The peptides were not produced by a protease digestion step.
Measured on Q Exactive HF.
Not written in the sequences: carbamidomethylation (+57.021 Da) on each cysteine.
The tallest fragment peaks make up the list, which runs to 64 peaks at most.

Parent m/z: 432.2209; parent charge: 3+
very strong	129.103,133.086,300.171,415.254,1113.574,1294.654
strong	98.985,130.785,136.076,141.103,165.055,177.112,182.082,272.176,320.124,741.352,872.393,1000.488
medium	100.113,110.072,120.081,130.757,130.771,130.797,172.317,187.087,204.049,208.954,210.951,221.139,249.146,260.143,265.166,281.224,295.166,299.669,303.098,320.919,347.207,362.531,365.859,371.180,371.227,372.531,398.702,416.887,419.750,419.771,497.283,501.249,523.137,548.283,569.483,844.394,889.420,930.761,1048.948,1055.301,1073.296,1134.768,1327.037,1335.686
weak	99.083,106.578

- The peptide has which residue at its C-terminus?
  Tyrosine, symbol Y.

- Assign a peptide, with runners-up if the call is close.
  RKPDEDMKLY
Probability: 0.98

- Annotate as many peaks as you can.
    182.082 y1 +Y
  295.166 y2 +L
  497.283 b4
  249.146 b4++
  741.352 b6 +ED
  371.180 b6++
  872.393 b7 +M
  1000.488 b8 +K
  1113.574 b9 +L
  548.283 b9-H2O++
  844.394 a7
  1294.654 precursor
  136.076 Y immonium

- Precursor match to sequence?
  Calc. m/z 432.2202, error +1.7 ppm.

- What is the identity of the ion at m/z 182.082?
  mz=182.082; ion=y1; description=the last residue (Y), charge 1+

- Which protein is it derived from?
  Nuclear pore complex protein Nup98-Nup96 (NUP98, P52948), residues 1206 to 1215.

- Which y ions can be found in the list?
  y1 and y2.